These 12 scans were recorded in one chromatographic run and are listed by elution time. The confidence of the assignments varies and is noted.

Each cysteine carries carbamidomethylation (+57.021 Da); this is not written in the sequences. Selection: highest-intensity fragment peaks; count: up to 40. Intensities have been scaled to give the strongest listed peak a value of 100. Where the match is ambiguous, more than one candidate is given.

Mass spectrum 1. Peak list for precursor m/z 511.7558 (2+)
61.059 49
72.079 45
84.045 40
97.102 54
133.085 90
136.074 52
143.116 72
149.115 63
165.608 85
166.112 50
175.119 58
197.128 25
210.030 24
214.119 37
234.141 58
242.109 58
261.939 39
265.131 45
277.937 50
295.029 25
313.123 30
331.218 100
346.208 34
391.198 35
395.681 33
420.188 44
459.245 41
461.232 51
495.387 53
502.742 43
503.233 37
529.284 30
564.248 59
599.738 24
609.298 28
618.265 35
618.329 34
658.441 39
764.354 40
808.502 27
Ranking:
- (fo)-VNYATDRR | probable
Molecular formula: C42H67N15O15
Theoretical neutral mass: 1021.4941 Da
Explained intensity: 31%
Backbone bonds with an ion: 4 of 7
Observed mass: 1021.497 Da
Residues the ladder does not order: V1-N2, A4-D6
Peak annotations:
72.079  imm V
136.074  imm Y
175.119  y1
214.119  a2
242.109  b2
331.218  y2
391.198  y6(2+)
502.742  parent-H2O(2+)
503.233  parent-NH3(2+)
529.284  y4-H2O
618.329  y5
764.354  y6-NH3

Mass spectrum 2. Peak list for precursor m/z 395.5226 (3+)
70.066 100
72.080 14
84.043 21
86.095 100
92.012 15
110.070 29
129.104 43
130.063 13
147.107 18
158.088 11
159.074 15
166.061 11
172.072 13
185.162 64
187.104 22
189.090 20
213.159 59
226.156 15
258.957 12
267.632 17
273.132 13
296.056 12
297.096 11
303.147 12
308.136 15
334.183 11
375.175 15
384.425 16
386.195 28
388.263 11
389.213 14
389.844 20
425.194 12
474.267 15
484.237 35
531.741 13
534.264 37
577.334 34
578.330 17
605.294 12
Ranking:
- (fo)-HMKPEPFDR | outside chance
Observed mass: 1183.546 Da
Peak annotations:
70.066  imm P
84.043  imm E-H2O
110.070  imm H
166.061  b1
267.632  y4(2+)
297.096  b2
389.844  parent-NH3(3+)
425.194  b3
534.264  y4

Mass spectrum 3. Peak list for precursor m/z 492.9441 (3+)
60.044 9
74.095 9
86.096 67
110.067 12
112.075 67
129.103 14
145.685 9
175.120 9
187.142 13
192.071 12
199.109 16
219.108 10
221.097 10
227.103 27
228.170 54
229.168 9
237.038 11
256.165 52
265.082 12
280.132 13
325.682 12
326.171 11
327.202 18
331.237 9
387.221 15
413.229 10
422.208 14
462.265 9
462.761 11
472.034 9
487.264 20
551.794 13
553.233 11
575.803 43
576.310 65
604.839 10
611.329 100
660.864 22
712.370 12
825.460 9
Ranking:
- K(fo)VAPEVIAEHTVR | probable
- (fo)-KVAPEVIAEHTVR | outside chance
Molecular formula: C65H109N19O20
Theoretical neutral mass: 1475.8096 Da
Explained intensity: 59%
Backbone bonds with an ion: 8 of 12
Observed mass: 1475.810 Da
Residues the ladder does not order: P4-E5, A8-H10, T11-V12
Peak annotations under the best match:
86.096  imm L/I
129.103  a1
175.120  y1
199.109  internal-PE-CO
227.103  internal-PE
228.170  a2
256.165  b2
326.171  internal-PEV
327.202  b3
413.229  y7(2+)
462.761  y8(2+)
487.264  parent-NH3(3+)
551.794  b10(2+)
575.803  y10(2+)
611.329  y11(2+)
660.864  y12(2+)
712.370  y6
825.460  y7

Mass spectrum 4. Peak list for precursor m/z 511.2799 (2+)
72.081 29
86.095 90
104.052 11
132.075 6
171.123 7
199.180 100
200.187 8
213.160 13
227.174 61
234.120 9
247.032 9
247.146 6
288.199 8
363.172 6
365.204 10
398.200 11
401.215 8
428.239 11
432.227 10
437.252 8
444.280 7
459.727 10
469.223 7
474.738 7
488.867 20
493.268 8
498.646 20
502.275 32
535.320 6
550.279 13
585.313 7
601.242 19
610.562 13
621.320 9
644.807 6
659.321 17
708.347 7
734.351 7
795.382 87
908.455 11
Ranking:
- LLSSAMMLR | secure
Molecular formula: C43H80N12O12S2
Theoretical neutral mass: 1020.5460 Da
Explained intensity: 62%
Backbone bonds with an ion: 6 of 8
Observed mass: 1020.545 Da
Residues the ladder does not order: L8-R9
Peak annotations:
86.095  imm L/I
104.052  imm M
199.180  a2
227.174  b2
288.199  y2
398.200  y7(2+)
502.275  parent-H2O(2+)
550.279  y4
585.313  b6-H2O
621.320  y5
708.347  y6
734.351  b7
795.382  y7
908.455  y8

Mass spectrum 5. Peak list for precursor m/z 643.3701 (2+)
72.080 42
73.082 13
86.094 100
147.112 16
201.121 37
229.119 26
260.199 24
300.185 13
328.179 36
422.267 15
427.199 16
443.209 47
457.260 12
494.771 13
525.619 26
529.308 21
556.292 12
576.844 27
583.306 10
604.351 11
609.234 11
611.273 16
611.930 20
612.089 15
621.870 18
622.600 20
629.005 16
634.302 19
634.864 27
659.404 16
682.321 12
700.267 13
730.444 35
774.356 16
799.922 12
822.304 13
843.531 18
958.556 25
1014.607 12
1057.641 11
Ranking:
- LDVDLAEK(carb)VIK | favoured
Observed mass: 1284.726 Da
Peak annotations:
72.080  imm V
86.094  imm L/I
147.112  y1
201.121  a2
229.119  b2
260.199  y2
422.267  y7(2+)
443.209  b4
529.308  y9(2+)
556.292  b5
634.864  parent-NH3(2+)
659.404  y5
730.444  y6
843.531  y7
958.556  y8
1057.641  y9

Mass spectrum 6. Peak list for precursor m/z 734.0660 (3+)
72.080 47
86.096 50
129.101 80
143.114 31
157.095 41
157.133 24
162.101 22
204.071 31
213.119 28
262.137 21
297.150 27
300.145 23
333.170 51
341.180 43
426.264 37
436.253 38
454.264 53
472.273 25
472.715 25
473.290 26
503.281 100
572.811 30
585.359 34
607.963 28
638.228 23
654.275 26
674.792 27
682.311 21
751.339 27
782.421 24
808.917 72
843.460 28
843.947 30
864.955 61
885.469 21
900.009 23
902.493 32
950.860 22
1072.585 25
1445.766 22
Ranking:
- GVTTIIGGGDSVAAVEK(carb)VGLADK | outside chance
Observed mass: 2199.176 Da
Peak annotations:
72.080  imm V
86.096  imm L/I
129.101  a2
157.095  b2
262.137  y2
333.170  y3
341.180  b4-H2O
454.264  b5-H2O
472.273  b5
503.281  y5
585.359  b6
864.955  y18(2+)
885.469  y8-NH3
902.493  y8
1072.585  y10

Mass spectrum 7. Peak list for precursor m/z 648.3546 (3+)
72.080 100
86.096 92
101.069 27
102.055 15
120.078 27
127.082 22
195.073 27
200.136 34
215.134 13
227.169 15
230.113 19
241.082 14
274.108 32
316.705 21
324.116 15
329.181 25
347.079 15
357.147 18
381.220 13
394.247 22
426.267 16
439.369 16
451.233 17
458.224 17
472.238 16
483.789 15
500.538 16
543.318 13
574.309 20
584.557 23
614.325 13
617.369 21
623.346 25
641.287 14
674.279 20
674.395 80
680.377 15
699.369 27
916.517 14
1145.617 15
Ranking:
- SGEVVNLVTQELGGK(carb)ITR | uncertain
Observed mass: 1942.042 Da
Peak annotations:
72.080  imm V
86.096  imm L/I
102.055  imm E
230.113  internal-TQ
274.108  b3
329.181  y6-NH3(2+)
394.247  y7(2+)
426.267  internal-VVNL
458.224  internal-VTQE
472.238  b5
543.318  y4-NH3
617.369  y5
674.395  y6
699.369  b7
916.517  y8
1145.617  y10

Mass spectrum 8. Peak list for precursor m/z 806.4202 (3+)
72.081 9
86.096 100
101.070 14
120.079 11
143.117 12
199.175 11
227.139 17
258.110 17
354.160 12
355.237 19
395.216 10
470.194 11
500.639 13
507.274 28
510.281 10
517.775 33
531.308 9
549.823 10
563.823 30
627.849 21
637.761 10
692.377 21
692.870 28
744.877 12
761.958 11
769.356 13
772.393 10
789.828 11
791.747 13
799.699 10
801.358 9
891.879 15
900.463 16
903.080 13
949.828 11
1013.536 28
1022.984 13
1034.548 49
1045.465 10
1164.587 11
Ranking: no reliable match
Observed mass: 2416.239 Da

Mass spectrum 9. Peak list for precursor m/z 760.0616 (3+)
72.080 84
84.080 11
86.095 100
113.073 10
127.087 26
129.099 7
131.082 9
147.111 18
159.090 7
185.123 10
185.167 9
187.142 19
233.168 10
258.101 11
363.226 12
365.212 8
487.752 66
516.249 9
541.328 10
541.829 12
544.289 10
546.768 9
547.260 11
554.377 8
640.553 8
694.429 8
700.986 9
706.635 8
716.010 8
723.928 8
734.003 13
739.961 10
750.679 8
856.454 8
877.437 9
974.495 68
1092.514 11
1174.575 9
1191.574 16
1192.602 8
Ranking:
- TLGLEYDEK(carb)VLPSIGNEVMK | outside chance
- (carb)-TLGLEYDEKVLPSIGNEVMK | outside chance
Observed mass: 2277.163 Da
Peak annotations under the best match:
72.080  imm V
84.080  imm K-NH3
86.095  imm L/I
147.111  y1
187.142  a2
487.752  y9(2+)
544.289  y10(2+)
546.768  b9(2+)
877.437  y8
974.495  y9
1092.514  b9
1174.575  b10-NH3
1191.574  b10

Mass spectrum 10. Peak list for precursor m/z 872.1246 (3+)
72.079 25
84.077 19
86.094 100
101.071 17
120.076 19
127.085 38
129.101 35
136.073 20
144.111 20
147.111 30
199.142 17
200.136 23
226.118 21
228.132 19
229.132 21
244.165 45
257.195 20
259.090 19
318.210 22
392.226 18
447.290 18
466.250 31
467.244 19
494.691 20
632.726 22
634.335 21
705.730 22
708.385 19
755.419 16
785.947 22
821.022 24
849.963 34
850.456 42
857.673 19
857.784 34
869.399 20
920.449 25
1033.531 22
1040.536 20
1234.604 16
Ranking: unknown
Observed mass: 2613.352 Da

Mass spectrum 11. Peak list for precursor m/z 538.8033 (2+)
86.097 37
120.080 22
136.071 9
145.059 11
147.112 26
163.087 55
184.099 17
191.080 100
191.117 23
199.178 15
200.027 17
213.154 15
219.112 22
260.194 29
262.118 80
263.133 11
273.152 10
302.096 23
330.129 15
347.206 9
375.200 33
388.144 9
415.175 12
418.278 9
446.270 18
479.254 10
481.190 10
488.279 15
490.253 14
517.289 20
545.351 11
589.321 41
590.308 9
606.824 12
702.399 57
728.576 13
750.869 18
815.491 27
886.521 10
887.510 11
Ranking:
- (carb)-FALLVDDLK | probable
Molecular formula: C50H81N11O15
Theoretical neutral mass: 1075.5914 Da
Explained intensity: 63%
Backbone bonds with an ion: 7 of 8
Observed mass: 1075.592 Da
Residues the ladder does not order: none
Peak annotations:
86.097  imm L/I
120.080  imm F
147.112  y1
163.087  a1
191.080  b1
260.194  y2
262.118  b2
330.129  internal-VDD
347.206  a3
375.200  b3
488.279  b4
490.253  y4
589.321  y5
702.399  y6
815.491  y7
886.521  y8

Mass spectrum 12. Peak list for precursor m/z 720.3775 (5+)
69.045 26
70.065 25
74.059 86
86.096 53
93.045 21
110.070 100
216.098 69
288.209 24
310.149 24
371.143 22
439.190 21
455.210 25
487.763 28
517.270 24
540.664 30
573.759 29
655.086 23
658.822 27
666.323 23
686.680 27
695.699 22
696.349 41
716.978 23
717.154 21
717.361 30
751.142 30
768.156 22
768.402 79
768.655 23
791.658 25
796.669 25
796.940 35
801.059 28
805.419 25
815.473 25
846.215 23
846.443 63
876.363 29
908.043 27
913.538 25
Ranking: no confident match
Observed mass: 3596.851 Da

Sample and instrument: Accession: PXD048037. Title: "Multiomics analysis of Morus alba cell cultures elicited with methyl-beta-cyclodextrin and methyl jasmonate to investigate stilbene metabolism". Material from Morus alba was analysed. Experimental condition: material: suspension culture cells; extract: total protein, phenol extraction, tryptic digest. The protein sample was treated with trypsin for digestion. Instrument and fragmentation method: 6550 iFunnel Q-TOF LC/MS, CID.